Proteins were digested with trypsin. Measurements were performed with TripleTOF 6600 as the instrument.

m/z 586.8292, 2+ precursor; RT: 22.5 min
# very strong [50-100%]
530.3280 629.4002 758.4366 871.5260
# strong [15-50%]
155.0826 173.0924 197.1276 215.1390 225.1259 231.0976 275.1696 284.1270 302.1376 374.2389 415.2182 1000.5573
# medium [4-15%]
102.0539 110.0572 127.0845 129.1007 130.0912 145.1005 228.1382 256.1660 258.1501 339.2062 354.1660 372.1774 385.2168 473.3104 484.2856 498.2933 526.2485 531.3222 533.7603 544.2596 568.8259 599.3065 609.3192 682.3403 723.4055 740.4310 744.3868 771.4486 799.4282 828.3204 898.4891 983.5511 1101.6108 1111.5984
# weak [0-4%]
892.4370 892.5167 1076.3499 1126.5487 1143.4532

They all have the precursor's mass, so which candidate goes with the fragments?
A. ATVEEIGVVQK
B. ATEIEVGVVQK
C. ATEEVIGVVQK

B fits best. Per candidate, the matched b and y ions number 9 for A, 15 for B and 11 for C.

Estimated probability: 0.99
Peak annotations: E immonium 102.05, y1-H2O+ 129.10, b2-H2O+ 155.08, b2+ 173.09, TE internal 231.10, VGV internal 256.17, y2+ 275.17, b3-H2O+ 284.13, b3+ 302.14, EIE-H2O internal 354.17, EIE internal 372.18, y3+ 374.24, b4+ 415.22, y4+ 473.31, b5-H2O+ 526.25, y5+ 530.33, b5+ 544.26, y6+ 629.40, b7-H2O+ 682.34, y7-H2O+ 740.43, y7+ 758.44, b8+ 799.43, y8+ 871.53, b9+ 898.49, y9-NH3+ 983.55, y9+ 1000.56, y10+ 1101.61